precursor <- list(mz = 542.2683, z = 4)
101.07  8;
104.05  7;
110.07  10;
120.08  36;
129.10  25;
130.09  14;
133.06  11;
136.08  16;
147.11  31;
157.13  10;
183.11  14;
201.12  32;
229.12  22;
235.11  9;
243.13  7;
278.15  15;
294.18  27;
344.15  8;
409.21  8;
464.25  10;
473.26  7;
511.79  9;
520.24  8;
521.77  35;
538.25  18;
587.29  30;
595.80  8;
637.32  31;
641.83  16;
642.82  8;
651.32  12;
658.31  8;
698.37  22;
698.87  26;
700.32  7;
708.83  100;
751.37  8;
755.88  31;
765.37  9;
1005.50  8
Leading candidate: GRLDSELRN[Deamidated]MQDLVEDFK
Certainty: 0.98
Formula: C91H148N26O33S; Precursor error: +0.8 ppm; Intensity explained: 69%; Bond coverage: 11 of 17; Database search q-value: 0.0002; Protein match: Keratin, type II cytoskeletal 5 (KRT5, P13647); Location: 238-255; Taxon: Homo sapiens; Measured neutral mass: 2165.044 Da; Stretches of unproven order: G1-E6, L7-R8
Peak identities: immonium Q (101.07) | immonium M (104.05) | immonium F (120.08) | y1-H2O (129.10) | y1-NH3 (130.09) | y1 (147.11) | internal-LD-CO (201.12) | internal-LD (229.12) | internal-EL (243.13) | y2 (294.18) | internal-VED (344.15) | y3 (409.21) | b8 2+ (464.25) | y4-H2O (520.24) | b9 2+ (521.77) | y4 (538.25) | b10 2+ (587.29) | y5 (637.32) | b11 2+ (651.32) | b6 (658.31) | b12-NH3 2+ (700.32) | b12 2+ (708.83) | b13 2+ (765.37)

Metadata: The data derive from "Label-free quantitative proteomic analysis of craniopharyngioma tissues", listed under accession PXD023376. The sample derives from Homo sapiens. Experimental condition: material: tumor tissue; clinical group: papillary craniopharyngioma. Protease: trypsin. The fragmentation method was HCD, and the measurements were made on Q Exactive Plus.